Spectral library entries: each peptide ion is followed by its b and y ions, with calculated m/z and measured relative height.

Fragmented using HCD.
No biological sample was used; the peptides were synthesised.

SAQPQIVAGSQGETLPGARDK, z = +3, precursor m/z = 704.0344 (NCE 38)
147.11 23 (y1), 159.08 34 (b2), 287.14 12 (b3), 322.18 12 (y6 2+), 546.30 10 (y5),
643.35 100 (y6), 693.85 8 (y14 2+), 756.44 15 (y7), 857.48 18 (y8), 986.53 7 (y9),
1043.55 23 (y10), 1258.64 10 (y12), 1315.66 21 (y13), 1386.70 23 (y14), 1485.77 15 (y15)

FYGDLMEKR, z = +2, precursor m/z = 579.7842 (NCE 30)
175.12 11 (y1), 303.21 13 (y2), 311.14 11 (b2), 338.69 4 (y5 2+), 368.16 3 (b3),
396.21 2 (y6 2+), 424.72 13 (y7 2+), 432.26 5 (y3), 483.19 5 (b4), 506.25 31 (y8 2+),
563.30 15 (y4), 596.27 1 (b5), 676.38 22 (y5), 791.41 9 (y6), 848.43 100 (y7),
856.35 1 (b7), 1011.49 17 (y8)

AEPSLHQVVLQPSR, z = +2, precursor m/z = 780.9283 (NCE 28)
175.12 4 (y1), 201.09 3 (b2), 298.14 3 (b3), 359.20 17 (y3), 385.17 2 (b4),
487.26 9 (y4), 498.26 3 (b5), 532.30 18 (y9 2+), 588.85 2 (y10 2+), 600.35 8 (y5),
635.31 7 (b6), 680.89 100 (y12 2+), 699.41 15 (y6), 745.41 4 (y13 2+), 763.37 11 (b7),
798.48 18 (y7), 862.44 7 (b8), 926.54 27 (y8), 961.51 5 (b9), 1063.60 21 (y9),
1074.59 5 (b10), 1176.68 3 (y10), 1202.65 8 (b11), 1263.72 3 (y11), 1360.77 7 (y12)

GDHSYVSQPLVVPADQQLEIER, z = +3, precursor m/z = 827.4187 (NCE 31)
175.12 6 (y1), 304.16 2 (y2), 310.11 2 (b3), 397.15 2 (b4), 417.25 5 (y3),
437.69 7 (b8 2+), 486.21 28 (b9 2+), 542.76 13 (b10 2+), 546.29 6 (y4), 560.21 6 (b5),
592.29 7 (b11 2+), 599.81 47 (y10 2+), 649.34 8 (y11 2+), 659.28 15 (b6), 659.37 4 (y5),
746.31 5 (b7), 787.43 6 (y6), 874.37 41 (b8), 915.49 11 (y7), 971.42 2 (b9),
1030.52 9 (y8), 1084.51 13 (b10), 1101.55 10 (y9), 1183.57 12 (b11), 1198.61 100 (y10),
1282.64 8 (b12), 1297.67 16 (y11), 1396.74 8 (y12)

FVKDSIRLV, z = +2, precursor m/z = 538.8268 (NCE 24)
231.17 2 (y2), 247.14 16 (b2), 387.27 2 (y3), 415.76 100 (y7 2+), 423.75 6 (b7 2+),
465.29 18 (y8 2+), 480.29 9 (b8 2+), 490.27 8 (b4), 500.36 3 (y4), 587.39 14 (y5),
702.41 43 (y6), 830.51 57 (y7)

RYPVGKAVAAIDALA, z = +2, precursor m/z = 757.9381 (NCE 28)
274.18 4 (y3), 320.17 23 (b2), 436.26 5 (b8 2+), 471.78 14 (b9 2+), 471.78 14 (y10 2+),
507.30 10 (b10 2+), 516.29 34 (b4), 563.84 12 (b11 2+), 573.31 10 (b5), 573.32 10 (y6),
621.35 100 (b12 2+), 656.87 38 (b13 2+), 701.41 14 (b6), 713.41 49 (b14 2+), 772.45 24 (b7),
871.51 25 (b8), 942.55 23 (b9), 942.56 23 (y10), 1013.59 6 (b10), 1241.70 17 (b12),
1312.74 4 (b13)

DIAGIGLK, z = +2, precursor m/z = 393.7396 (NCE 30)
147.11 9 (y1), 229.12 18 (b2), 260.20 6 (y2), 317.22 20 (y3), 357.18 1 (b4),
430.30 6 (y4), 487.32 19 (y5), 558.36 100 (y6)

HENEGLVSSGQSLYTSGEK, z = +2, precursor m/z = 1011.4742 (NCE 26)
147.11 11 (y1), 267.11 76 (b2), 276.16 4 (y2), 333.18 15 (y3), 381.15 14 (b3),
420.21 28 (y4), 510.19 39 (b4), 521.26 36 (y5), 567.22 9 (b5), 613.28 3 (b12 2+),
680.30 60 (b6), 684.32 32 (y6), 779.37 100 (b7), 797.40 8 (y7), 866.40 20 (b8),
878.42 2 (y17 2+), 884.44 23 (y8), 938.42 3 (b18 2+), 942.94 12 (y18 2+), 953.43 16 (b9),
1069.52 24 (y10), 1138.51 19 (b11), 1156.55 34 (y11), 1225.54 8 (b12), 1243.58 100 (y12),
1338.63 16 (b13), 1342.65 43 (y13), 1501.69 12 (b14), 1512.75 21 (y15), 1602.74 7 (b15),
1641.80 7 (y16), 1755.84 18 (y17)

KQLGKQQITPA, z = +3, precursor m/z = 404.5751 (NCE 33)
187.11 100 (y2), 257.16 5 (b2), 288.16 4 (y3), 342.21 3 (b6 2+), 370.24 10 (b3),
427.27 5 (b4), 529.30 2 (y5), 542.31 5 (y10 2+), 683.42 3 (b6)

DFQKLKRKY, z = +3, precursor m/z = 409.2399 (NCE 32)
182.08 20 (y1), 263.10 20 (b2), 297.69 10 (y4 2+), 310.18 13 (y2), 354.23 27 (y5 2+),
391.16 4 (b3), 418.28 92 (y6 2+), 458.77 7 (b7 2+), 466.28 38 (y3), 482.31 93 (y7 2+),
522.82 13 (b8 2+), 555.84 80 (y8 2+), 594.37 84 (y4), 707.46 100 (y5), 835.55 27 (y6)

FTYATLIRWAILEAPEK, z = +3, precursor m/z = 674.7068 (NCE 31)
147.11 20 (y1), 249.12 34 (b2), 373.21 35 (y3), 444.25 17 (y4), 573.29 11 (y5),
663.38 11 (y11 2+), 686.37 10 (y6), 719.92 10 (y12 2+), 770.45 47 (y13 2+), 799.46 7 (y7),
805.97 61 (y14 2+), 825.46 6 (b14 2+), 887.50 100 (y15 2+), 938.02 28 (y16 2+), 1152.62 11 (b9)

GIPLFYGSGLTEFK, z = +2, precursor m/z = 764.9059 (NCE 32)
147.11 9 (y1), 171.11 4 (b2), 268.17 53 (b3), 294.18 20 (y2), 381.25 9 (b4),
423.22 7 (y3), 524.27 20 (y4), 528.32 8 (b5), 637.36 4 (y5), 679.85 19 (y12 2+),
691.38 4 (b6), 694.38 13 (y6), 781.41 13 (y7), 838.43 77 (y8), 1001.49 100 (y9),
1148.56 80 (y10), 1261.65 15 (y11), 1358.70 3 (y12)